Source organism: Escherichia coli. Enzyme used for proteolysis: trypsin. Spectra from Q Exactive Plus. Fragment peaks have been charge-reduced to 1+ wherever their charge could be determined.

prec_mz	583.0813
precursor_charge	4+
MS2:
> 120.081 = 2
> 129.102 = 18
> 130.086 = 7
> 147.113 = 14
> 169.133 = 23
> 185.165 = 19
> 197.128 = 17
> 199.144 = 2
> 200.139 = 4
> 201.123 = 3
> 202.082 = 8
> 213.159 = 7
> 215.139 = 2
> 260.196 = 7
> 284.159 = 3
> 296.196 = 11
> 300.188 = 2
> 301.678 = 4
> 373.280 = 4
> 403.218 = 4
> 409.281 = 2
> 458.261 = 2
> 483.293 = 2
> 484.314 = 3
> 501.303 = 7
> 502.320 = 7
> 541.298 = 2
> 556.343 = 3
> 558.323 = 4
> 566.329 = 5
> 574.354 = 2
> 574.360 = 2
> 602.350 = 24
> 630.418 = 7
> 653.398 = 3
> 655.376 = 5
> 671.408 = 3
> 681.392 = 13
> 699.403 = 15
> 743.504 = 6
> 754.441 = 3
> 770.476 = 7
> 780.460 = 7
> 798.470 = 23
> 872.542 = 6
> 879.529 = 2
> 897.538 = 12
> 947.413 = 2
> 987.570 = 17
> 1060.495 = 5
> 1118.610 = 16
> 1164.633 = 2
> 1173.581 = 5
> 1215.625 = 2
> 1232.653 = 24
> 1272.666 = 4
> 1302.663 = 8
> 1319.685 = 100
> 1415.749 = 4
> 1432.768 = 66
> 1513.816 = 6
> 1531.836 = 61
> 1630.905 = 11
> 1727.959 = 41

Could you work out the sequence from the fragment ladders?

A neutral mass of 2328.296 Da follows from the precursor at m/z 583.0813 with charge 4+.

y series, C-terminal end first, starting from the mass of water plus a proton (19.018):
y1 147.113: +128.095 = K
y2 260.196: +113.083 = L/I
y3 373.280: +113.084 = L/I
y4 502.320: +129.040 = E
y5 630.418: +128.098 = K
y6 743.504: +113.086 = L/I
y7 872.542: +129.038 = E
y8 987.570: +115.028 = D
y9 1118.610: +131.040 = M
y10 1232.653: +114.043 = N
y11 1319.685: +87.032 = S
y12 1432.768: +113.083 = L/I
y13 1531.836: +99.068 = V
y14 1630.905: +99.069 = V
y15 1727.959: +97.054 = P
Last y -> MH+ (whole peptide): 601.34 = unidentified residues

b series, N-terminal end first, starting from the mass of a proton (1.007):
b2 200.139: +199.132 = maybe A + K; order not shown
b? 501.303: +301.164 = unidentified residues
b? 602.350: +101.047 = T
b? 699.403: +97.053 = P
b? 798.470: +99.067 = V
b? 897.538: +99.068 = V

Combined: {199.132}{301.164}TPVVLSNMDELKELLK. These steps give only the mass of each gap. Mass does not tell L from I, so L stands for either.

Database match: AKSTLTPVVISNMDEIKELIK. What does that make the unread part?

199.132 = AK (calculated 199.132)
301.164 = STL (calculated 301.164)
The peptide's calculated mass is 2328.297 Da.

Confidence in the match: confident, 99%
Explained peaks: {"y1-H2O": 129.102, "y1-NH3": 130.086, "y1": 147.113, "internal-PV-CO": 169.133, "internal-VI-CO": 185.165, "internal-PV": 197.128, "internal-VV": 199.144, "b2": 200.139, "internal-IS": 201.123, "internal-SN": 202.082, "internal-VI": 213.159, "internal-TL": 215.139, "y2": 260.196, "internal-PVV": 296.196, "b6(2+)": 301.678, "y3": 373.280, "internal-STLT": 403.218, "internal-PVVI": 409.281, "b5-H2O": 483.293, "y4-H2O": 484.314, "b5": 501.303, "y4": 502.320, "a6": 574.354, "b6": 602.350, "y5": 630.418, "a7": 671.408, "b7-H2O": 681.392, "b7": 699.403, "y6": 743.504, "a8": 770.476, "b8-H2O": 780.460, "b8": 798.470, "y7": 872.542, "b9-H2O": 879.529, "b9": 897.538, "y8": 987.570, "y9": 1118.610, "y10-NH3": 1215.625, "y10": 1232.653, "y11-NH3": 1302.663, "y11": 1319.685, "y12-NH3": 1415.749, "y12": 1432.768, "y13-H2O": 1513.816, "y13": 1531.836, "y14": 1630.905, "y15": 1727.959}